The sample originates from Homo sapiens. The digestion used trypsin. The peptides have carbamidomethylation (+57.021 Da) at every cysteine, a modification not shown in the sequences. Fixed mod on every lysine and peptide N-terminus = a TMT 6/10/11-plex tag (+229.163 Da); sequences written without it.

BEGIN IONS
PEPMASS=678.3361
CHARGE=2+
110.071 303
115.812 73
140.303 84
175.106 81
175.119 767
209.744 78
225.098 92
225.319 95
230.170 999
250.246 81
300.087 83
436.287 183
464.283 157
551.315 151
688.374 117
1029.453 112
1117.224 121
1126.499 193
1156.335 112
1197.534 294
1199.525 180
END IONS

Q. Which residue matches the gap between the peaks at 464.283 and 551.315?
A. A gap of 87.032 fits serine (S), residue mass 87.032.

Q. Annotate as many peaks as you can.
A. y1 at 175.12, y8 at 1029.45, b2 at 464.28, b3 at 551.32, b4 at 688.37, a2 at 436.29, int. HS at 225.10, H immonium at 110.07, whole tag at 230.17

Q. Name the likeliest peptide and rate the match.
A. PHSHQYSDR
Reliability: very high
Alternative assignments: nothing close